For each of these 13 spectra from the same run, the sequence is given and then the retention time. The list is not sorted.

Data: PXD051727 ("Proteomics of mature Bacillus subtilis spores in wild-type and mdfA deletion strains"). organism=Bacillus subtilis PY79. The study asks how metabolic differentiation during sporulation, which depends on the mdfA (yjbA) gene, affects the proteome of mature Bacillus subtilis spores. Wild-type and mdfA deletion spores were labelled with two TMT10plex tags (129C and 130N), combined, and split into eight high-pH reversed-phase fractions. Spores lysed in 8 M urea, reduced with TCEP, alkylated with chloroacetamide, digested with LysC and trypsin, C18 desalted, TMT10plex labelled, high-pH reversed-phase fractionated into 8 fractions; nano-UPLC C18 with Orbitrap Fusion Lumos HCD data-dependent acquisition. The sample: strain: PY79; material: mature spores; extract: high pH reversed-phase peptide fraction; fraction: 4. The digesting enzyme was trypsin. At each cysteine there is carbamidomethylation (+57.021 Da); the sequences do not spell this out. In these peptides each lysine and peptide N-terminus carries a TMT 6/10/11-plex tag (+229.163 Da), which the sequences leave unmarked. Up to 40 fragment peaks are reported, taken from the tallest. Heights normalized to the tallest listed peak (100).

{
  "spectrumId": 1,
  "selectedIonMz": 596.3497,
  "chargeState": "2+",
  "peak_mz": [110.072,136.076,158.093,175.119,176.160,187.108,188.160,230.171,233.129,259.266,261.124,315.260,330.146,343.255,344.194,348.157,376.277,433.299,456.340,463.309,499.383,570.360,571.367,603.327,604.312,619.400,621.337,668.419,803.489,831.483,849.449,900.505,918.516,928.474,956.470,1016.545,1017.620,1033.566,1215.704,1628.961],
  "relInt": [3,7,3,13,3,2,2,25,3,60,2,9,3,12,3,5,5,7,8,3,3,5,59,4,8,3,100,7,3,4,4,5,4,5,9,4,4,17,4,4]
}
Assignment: ILDPYSVR
ID confidence: 99%
Peak annotations: {"imm. Y": 136.076, "y1-NH3": 158.093, "y1": 175.119, "int. SV": 187.108, "intact tag": 230.171, "int. PY-CO": 233.129, "int. PY": 261.124, "a1": 315.260, "int. PYS-H2O": 330.146, "b1": 343.255, "y3-NH3": 344.194, "int. PYS": 348.157, "b2": 456.340, "b3": 571.367, "y5-H2O": 603.327, "y5-NH3": 604.312, "y5": 621.337, "b4": 668.419, "a5": 803.489, "b5": 831.483, "y7": 849.449, "b6-H2O": 900.505, "b6": 918.516}
RT: 55.3 min

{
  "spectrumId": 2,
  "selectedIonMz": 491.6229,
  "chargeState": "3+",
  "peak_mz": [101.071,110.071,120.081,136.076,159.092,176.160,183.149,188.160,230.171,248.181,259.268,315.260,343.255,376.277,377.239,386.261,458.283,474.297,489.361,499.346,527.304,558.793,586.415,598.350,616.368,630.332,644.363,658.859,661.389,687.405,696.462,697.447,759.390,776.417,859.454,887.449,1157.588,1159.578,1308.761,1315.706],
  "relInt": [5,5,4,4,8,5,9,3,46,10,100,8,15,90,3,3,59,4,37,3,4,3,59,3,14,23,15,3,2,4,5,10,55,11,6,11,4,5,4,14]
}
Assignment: IDWDQPIK
ID confidence: 99%
Peak annotations: {"imm. Q": 101.071, "imm. W": 159.092, "intact tag": 230.171, "a1": 315.260, "b1": 343.255, "y1": 376.277, "b2": 458.283, "y2": 489.361, "y3": 586.415, "a3": 616.368, "b3": 644.363, "y4-H2O": 696.462, "y4-NH3": 697.447, "b4": 759.390, "a5": 859.454, "b5": 887.449}
RT: 65.1 min

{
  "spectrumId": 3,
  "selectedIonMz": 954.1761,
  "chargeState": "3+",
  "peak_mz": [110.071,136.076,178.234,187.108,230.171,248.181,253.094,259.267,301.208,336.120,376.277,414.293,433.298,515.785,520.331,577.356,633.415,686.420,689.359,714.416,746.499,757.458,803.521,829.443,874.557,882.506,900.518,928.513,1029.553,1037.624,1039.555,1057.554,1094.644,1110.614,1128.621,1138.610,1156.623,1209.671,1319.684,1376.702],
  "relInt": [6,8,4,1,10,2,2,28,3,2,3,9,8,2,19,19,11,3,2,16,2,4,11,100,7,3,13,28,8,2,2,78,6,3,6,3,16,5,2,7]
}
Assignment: AIYHDVEVYGIYNGYAGLISGK
ID confidence: 90%
Peak annotations: {"imm. H": 110.071, "imm. Y": 136.076, "intact tag": 230.171, "int. HD": 253.094, "b1": 301.208, "y1": 376.277, "b2": 414.293, "y2": 433.298, "y3": 520.331, "b3": 577.356, "y4": 633.415, "a4": 686.420, "b4": 714.416, "y5": 746.499, "y6": 803.521, "b5": 829.443, "y7": 874.557, "a6": 900.518, "b6": 928.513, "a7": 1029.553, "y8": 1037.624, "b7": 1057.554, "y9": 1094.644, "a8": 1128.621, "b8-H2O": 1138.610, "b8": 1156.623, "b9": 1319.684, "b10": 1376.702}
RT: 84.1 min

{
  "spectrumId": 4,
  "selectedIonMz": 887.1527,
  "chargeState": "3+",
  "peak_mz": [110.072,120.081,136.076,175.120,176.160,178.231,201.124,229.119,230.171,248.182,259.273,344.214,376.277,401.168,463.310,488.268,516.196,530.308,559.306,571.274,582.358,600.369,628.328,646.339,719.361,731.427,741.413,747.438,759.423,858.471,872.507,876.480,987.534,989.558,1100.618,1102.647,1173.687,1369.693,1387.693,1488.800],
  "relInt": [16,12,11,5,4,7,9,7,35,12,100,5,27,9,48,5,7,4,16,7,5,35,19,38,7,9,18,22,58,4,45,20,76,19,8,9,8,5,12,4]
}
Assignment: NSGASLIDLGDDVALLEFHSK
ID confidence: 99%
Peak annotations: {"imm. H": 110.072, "imm. F": 120.081, "int. SL": 201.124, "int. ID": 229.119, "intact tag": 230.171, "b1": 344.214, "y1": 376.277, "int. DLGD": 401.168, "y2": 463.310, "b3": 488.268, "b4": 559.306, "y3-H2O": 582.358, "y3": 600.369, "b5-H2O": 628.328, "b5": 646.339, "a6": 731.427, "b6-H2O": 741.413, "y4": 747.438, "b6": 759.423, "y5-H2O": 858.471, "b7": 872.507, "y5": 876.480, "b8": 987.534, "y6": 989.558, "b9": 1100.618, "y7": 1102.647, "y8": 1173.687, "b12-H2O": 1369.693, "b12": 1387.693}
RT: 99.3 min

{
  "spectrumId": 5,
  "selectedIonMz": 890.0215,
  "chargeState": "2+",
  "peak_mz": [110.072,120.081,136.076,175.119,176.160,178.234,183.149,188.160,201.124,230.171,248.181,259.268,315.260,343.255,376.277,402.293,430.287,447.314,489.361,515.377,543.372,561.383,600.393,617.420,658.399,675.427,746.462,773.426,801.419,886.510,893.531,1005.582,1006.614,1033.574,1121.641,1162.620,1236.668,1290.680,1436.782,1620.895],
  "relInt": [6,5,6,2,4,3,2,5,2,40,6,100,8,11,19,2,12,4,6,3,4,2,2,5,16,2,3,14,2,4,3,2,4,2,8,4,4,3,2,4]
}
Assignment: LSLDDLFEQIK
ID confidence: 99%
Peak annotations: {"imm. F": 120.081, "int. SL": 201.124, "intact tag": 230.171, "a1": 315.260, "b1": 343.255, "y1": 376.277, "a2": 402.293, "b2": 430.287, "y2": 489.361, "a3": 515.377, "b3": 543.372, "y3-NH3": 600.393, "y3": 617.420, "b4": 658.399, "y4": 746.462, "b5": 773.426, "b6": 886.510, "y5": 893.531, "a7": 1005.582, "y6": 1006.614, "b7": 1033.574, "y7": 1121.641, "b8": 1162.620, "y8": 1236.668, "b9": 1290.680, "y10": 1436.782}
RT: 92.4 min

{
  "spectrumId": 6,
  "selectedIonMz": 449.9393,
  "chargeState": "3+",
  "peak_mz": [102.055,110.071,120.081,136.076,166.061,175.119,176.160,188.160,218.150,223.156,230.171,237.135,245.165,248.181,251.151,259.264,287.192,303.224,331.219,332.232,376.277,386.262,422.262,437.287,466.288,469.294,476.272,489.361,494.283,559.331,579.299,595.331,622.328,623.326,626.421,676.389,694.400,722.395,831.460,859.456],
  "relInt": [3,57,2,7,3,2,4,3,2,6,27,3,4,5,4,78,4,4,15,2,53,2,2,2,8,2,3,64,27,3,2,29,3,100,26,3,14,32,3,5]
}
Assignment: TYEVHLK
ID confidence: 99%
Peak annotations: {"imm. E": 102.055, "imm. H": 110.071, "imm. Y": 136.076, "int. HL-CO": 223.156, "intact tag": 230.171, "int. VH": 237.135, "int. HL": 251.151, "a1": 303.224, "b1": 331.219, "y1": 376.277, "a2": 466.288, "b2-H2O": 476.272, "y2": 489.361, "b2": 494.283, "a3": 595.331, "b3": 623.326, "y3": 626.421, "a4": 694.400, "b4": 722.395, "a5": 831.460, "b5": 859.456}
RT: 40.4 min

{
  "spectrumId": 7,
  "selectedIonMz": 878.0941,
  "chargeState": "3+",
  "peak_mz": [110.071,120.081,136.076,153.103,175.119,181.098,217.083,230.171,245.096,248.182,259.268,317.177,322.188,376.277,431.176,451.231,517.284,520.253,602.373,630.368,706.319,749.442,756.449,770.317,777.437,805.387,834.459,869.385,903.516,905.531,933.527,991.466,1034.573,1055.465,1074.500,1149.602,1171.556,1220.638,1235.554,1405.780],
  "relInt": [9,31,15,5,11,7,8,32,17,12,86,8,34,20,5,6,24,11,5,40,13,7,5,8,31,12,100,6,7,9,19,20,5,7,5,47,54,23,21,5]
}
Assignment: TGELFGVTDALPM(ox)WVADM(ox)DFR
ID confidence: 99%
Peak annotations: {"imm. F": 120.081, "y1": 175.119, "int. TD": 217.083, "intact tag": 230.171, "int. PM(ox)": 245.096, "y2": 322.188, "int. PM(ox)W": 431.176, "b3": 517.284, "y4-CH4SO": 520.253, "a4": 602.373, "b4": 630.368, "y6-CH4SO": 706.319, "a5": 749.442, "y6": 770.317, "b5": 777.437, "y7-CH4SO": 805.387, "b6": 834.459, "y7": 869.385, "a7": 905.531, "b7": 933.527, "y8-CH4SO": 991.466, "b8": 1034.573, "y8": 1055.465, "b9": 1149.602, "b10": 1220.638, "y10-CH4SO": 1235.554}
RT: 104.5 min

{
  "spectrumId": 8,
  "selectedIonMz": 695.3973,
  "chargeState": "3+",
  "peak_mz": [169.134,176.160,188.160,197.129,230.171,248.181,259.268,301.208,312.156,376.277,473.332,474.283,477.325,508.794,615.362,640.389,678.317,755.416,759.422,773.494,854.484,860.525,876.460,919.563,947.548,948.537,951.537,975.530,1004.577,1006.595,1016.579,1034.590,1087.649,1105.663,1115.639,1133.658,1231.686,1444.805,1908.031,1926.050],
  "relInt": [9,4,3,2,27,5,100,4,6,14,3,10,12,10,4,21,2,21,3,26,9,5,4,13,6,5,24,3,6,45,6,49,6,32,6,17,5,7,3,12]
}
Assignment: AKDSSSVPVDYTK
ID confidence: 99%
Peak annotations: {"int. VP-CO": 169.134, "int. VP": 197.129, "intact tag": 230.171, "b1": 301.208, "int. PVD": 312.156, "y1": 376.277, "b5 2+": 474.283, "y2": 477.325, "b6-H2O 2+": 508.794, "y3": 640.389, "y4": 755.416, "b3": 773.494, "y5": 854.484, "b4": 860.525, "y6": 951.537, "a6": 1006.595, "b6-H2O": 1016.579, "b6": 1034.590, "a7": 1105.663, "b7-H2O": 1115.639, "b7": 1133.658, "b10": 1444.805}
RT: 39.1 min

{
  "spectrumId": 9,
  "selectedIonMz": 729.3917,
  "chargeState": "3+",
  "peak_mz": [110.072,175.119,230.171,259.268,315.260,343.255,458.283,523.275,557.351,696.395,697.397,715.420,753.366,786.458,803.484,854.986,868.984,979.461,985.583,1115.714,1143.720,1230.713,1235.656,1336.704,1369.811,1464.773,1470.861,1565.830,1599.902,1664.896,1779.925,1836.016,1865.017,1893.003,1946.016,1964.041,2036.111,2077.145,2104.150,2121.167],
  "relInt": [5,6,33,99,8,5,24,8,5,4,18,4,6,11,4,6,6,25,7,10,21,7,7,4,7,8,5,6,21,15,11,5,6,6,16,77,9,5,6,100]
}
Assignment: IDVTGAKPETEHQM(ox)R
ID confidence: 99%
Peak annotations: {"imm. H": 110.072, "y1": 175.119, "intact tag": 230.171, "a1": 315.260, "b1": 343.255, "b2": 458.283, "y4-CH4SO": 523.275, "b3": 557.351, "b5": 715.420, "y6-CH4SO": 753.366, "b6": 786.458, "b12 2+": 868.984, "y8-CH4SO": 979.461, "b7": 1143.720, "b9": 1369.811, "y11-CH4SO": 1464.773, "b10": 1470.861, "y12-CH4SO": 1565.830, "b11": 1599.902, "y13-CH4SO": 1664.896, "y14-CH4SO": 1779.925, "b13": 1865.017}
RT: 33.6 min

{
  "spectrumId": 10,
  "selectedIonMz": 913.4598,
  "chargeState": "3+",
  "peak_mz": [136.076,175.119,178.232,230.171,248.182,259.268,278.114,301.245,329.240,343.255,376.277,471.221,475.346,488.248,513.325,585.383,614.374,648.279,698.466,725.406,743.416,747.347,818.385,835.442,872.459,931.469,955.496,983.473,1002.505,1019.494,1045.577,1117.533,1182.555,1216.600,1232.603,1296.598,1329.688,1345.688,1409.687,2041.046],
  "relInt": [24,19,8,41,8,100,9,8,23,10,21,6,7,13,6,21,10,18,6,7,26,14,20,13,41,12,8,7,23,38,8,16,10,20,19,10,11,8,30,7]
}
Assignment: VPSTEEM(ox)YNIIVDALAVCPTDR
ID confidence: 99%
Peak annotations: {"imm. Y": 136.076, "y1": 175.119, "intact tag": 230.171, "int. YN": 278.114, "a1": 301.245, "b1": 329.240, "y4-NH3": 471.221, "y4": 488.248, "b3": 513.325, "b4": 614.374, "y5": 648.279, "b5-H2O": 725.406, "b5": 743.416, "y6": 747.347, "y7": 818.385, "b6": 872.459, "y8": 931.469, "b7-CH4SO": 955.496, "y9": 1002.505, "b7": 1019.494, "y10": 1117.533, "b8": 1182.555, "y11": 1216.600, "b9-CH4SO": 1232.603, "b9": 1296.598, "y12": 1329.688, "b10-CH4SO": 1345.688, "b10": 1409.687}
RT: 95.3 min

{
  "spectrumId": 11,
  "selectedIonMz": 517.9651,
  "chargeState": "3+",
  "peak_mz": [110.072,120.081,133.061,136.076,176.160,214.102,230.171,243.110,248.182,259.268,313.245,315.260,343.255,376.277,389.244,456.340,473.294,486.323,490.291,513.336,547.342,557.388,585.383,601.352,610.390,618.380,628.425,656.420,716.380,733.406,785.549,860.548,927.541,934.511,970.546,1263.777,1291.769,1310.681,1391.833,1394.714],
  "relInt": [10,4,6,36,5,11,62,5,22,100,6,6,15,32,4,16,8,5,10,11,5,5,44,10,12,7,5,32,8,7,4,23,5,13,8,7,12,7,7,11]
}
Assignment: IIEAYDKQN
ID confidence: 99%
Peak annotations: {"y1": 133.061, "imm. Y": 136.076, "intact tag": 230.171, "y2-H2O": 243.110, "a1": 315.260, "b1": 343.255, "b2": 456.340, "a3": 557.388, "b3": 585.383, "y3-NH3": 601.352, "y3": 618.380, "a4": 628.425, "b4": 656.420, "y4-NH3": 716.380, "y4": 733.406, "b6": 934.511, "a7": 1263.777, "b7": 1291.769}
RT: 47.7 min

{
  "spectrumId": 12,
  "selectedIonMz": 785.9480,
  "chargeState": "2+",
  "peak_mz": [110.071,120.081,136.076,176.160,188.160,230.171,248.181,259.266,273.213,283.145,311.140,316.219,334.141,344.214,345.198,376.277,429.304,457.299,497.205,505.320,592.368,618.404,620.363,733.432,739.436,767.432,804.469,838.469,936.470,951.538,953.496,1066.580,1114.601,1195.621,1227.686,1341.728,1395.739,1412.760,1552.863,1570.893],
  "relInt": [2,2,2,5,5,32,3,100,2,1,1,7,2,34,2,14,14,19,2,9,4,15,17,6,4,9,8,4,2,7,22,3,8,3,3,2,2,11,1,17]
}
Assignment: NIYFADIEK
ID confidence: 99%
Peak annotations: {"imm. F": 120.081, "imm. Y": 136.076, "intact tag": 230.171, "int. YF-CO": 283.145, "int. YF": 311.140, "a1": 316.219, "int. FAD": 334.141, "b1": 344.214, "y1": 376.277, "a2": 429.304, "b2": 457.299, "int. YFAD": 497.205, "y2": 505.320, "a3": 592.368, "y3": 618.404, "b3": 620.363, "y4": 733.432, "a4": 739.436, "b4": 767.432, "y5": 804.469, "b5": 838.469, "b6-NH3": 936.470, "y6": 951.538, "b6": 953.496, "b7": 1066.580, "y7": 1114.601, "b8": 1195.621, "y8": 1227.686, "parent": 1570.893}
RT: 68.4 min

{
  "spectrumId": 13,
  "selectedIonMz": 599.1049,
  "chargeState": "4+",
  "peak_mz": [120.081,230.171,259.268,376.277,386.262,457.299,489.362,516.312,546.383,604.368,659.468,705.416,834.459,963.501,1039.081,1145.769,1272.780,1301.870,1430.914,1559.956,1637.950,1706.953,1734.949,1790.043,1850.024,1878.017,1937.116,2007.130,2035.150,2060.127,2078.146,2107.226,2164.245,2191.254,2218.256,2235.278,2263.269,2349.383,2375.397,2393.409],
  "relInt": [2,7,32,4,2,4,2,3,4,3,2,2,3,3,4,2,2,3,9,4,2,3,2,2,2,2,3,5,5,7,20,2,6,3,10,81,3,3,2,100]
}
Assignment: GVAFTEEERKELGLK
ID confidence: 99%
Peak annotations: {"imm. F": 120.081, "intact tag": 230.171, "y1": 376.277, "b2": 386.262, "b3": 457.299, "y2": 489.362, "y3": 546.383, "b4": 604.368, "y4": 659.468, "b5": 705.416, "b6": 834.459, "b7": 963.501, "y6": 1145.769, "y7": 1301.870, "y8": 1430.914, "y9": 1559.956, "a11": 1706.953, "b11": 1734.949, "y11": 1790.043, "y12": 1937.116, "y14": 2107.226, "parent": 2393.409}
RT: 58.2 min